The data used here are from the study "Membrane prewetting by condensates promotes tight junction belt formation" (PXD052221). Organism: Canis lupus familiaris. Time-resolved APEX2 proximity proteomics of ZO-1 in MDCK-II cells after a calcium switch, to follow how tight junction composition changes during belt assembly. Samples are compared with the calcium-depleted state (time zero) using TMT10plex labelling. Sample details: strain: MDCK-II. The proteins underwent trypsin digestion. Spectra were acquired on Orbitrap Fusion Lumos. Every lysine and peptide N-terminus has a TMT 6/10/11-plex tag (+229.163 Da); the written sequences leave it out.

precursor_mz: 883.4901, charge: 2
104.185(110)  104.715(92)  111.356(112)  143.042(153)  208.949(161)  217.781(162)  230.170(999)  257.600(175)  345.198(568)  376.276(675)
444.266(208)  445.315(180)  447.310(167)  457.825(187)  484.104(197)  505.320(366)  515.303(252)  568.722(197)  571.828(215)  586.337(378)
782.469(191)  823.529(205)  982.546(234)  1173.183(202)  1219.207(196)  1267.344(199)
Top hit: DVAAAQAEYIEK
Est. probability: 99%
Modifications: only the fixed ones
Calculated mass: 1764.9664 Da
Error: -0.4 ppm
Bonds covered: 6 of 11
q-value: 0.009
Precursor neutral mass: 1764.966 Da
Order taken from the database: A5-I10
Explained peaks: 230.170: tag ion, 345.198: b1, 376.276: y1, 444.266: b2, 505.320: y2, 515.303: b3, 586.337: b4